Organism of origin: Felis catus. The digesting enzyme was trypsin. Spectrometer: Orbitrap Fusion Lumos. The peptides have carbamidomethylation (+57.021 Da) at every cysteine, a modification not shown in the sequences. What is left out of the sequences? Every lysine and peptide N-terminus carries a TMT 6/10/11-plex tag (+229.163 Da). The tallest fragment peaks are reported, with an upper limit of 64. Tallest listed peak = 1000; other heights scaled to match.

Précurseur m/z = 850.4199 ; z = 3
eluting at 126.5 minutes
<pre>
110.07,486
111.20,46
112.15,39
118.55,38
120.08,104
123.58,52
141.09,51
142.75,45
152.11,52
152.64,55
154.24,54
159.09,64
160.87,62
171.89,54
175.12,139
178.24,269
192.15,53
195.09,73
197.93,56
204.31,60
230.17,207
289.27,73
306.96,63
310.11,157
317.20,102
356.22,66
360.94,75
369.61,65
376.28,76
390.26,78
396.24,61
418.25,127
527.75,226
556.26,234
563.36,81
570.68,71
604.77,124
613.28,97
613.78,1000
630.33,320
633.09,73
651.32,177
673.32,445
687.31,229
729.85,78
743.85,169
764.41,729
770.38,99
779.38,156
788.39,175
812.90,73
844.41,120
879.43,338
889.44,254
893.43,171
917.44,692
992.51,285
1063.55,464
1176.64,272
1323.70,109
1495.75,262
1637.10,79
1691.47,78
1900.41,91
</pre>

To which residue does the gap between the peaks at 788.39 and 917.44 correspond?
The two peaks differ by 129.05; this matches glutamate (E), residue mass 129.04.

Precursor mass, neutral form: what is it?
2548.238 Da = 3 × (m/z − 1.00728).

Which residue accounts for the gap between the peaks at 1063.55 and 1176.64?
The gap equals 113.09 and corresponds to leucine or isoleucine (L/I), which has a residue mass of 113.08.

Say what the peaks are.
175.12	y1
651.32	y6
764.41	y7
879.43	y8
992.51	y9
1063.55	y10
1176.64	y11
1323.70	y12
1495.75	y14
317.20	b1
418.25	b2
630.33	b4
788.39	b6
917.44	b7
527.75	b8++
556.26	b9++
613.78	b10++
687.31	b11++
743.85	b12++
779.38	b13++
893.43	b15++
770.38	b6-H2O
604.77	b10-H2O++
390.26	a2
889.44	a7
844.41	parent-H2O+++
195.09	int HG
310.11	int HGD
110.07	H immonium
120.08	F immonium
230.17	cleaved tag

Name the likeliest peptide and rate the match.
STPDGTEHGDFLALDLGGTNFR (0.99)

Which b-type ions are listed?
b1, b2, b4, b6, b7, b8, b9, b10, b11, b12, b13 and b15.

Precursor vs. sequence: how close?
The calculated value is m/z 850.4205, and the resulting error is -0.7 ppm.

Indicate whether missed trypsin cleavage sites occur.
Zero missed sites.

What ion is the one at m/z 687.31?
Peak at m/z 687.31, assigned b11++: the first 11 residues (STPDGTEHGDF), charge 2+.